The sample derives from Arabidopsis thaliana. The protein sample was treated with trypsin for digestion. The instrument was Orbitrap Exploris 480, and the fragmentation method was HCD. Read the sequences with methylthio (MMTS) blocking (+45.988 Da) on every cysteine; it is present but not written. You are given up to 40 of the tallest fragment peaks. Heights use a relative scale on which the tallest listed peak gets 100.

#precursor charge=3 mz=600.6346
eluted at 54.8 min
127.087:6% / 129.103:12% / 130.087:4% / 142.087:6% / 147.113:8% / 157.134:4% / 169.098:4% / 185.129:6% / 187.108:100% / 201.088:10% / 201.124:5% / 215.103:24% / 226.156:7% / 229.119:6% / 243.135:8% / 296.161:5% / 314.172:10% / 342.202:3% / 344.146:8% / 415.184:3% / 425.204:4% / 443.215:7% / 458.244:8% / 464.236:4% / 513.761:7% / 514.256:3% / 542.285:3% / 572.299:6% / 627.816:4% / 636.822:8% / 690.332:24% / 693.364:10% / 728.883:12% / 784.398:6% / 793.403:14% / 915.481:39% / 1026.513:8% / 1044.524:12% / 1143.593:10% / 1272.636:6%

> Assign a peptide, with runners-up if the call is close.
{"DVEALEVEPKPETSEK": 0.99}

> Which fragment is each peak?
147.113 (y1) | 464.236 (y4) | 690.332 (y6) | 915.481 (y8) | 458.244 (y8^2) | 1044.524 (y9) | 1143.593 (y10) | 572.299 (y10^2) | 1272.636 (y11) | 636.822 (y11^2) | 693.364 (y12^2) | 728.883 (y13^2) | 793.403 (y14^2) | 215.103 (b2) | 344.146 (b3) | 415.184 (b4) | 129.103 (y1-H2O) | 130.087 (y1-NH3) | 1026.513 (y9-H2O) | 513.761 (y9-H2O^2) | 514.256 (y9-NH3^2) | 627.816 (y11-H2O^2) | 784.398 (y14-H2O^2) | 187.108 (a2) | 157.134 (int AL-CO) | 185.129 (int AL) | 201.088 (int EA) | 201.124 (int VE-CO) | 226.156 (int PK) | 229.119 (int VE) | 243.135 (int LE) | 296.161 (int EAL-H2O) | 314.172 (int EAL) | 342.202 (int LEV) | 443.215 (int EALE)

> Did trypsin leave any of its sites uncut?
None were missed.

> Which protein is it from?
Neurofilament protein-like protein (At3g05900, F4J9K9), residues 235 to 250; it is shared, with other genes numbering 2.

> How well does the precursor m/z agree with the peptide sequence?
A theoretical m/z of 600.6352 puts the error at -0.9 ppm.

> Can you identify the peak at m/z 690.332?
Ion: y6. m/z: 690.332. Corresponds to the last 6 residues (PETSEK), charge 1+.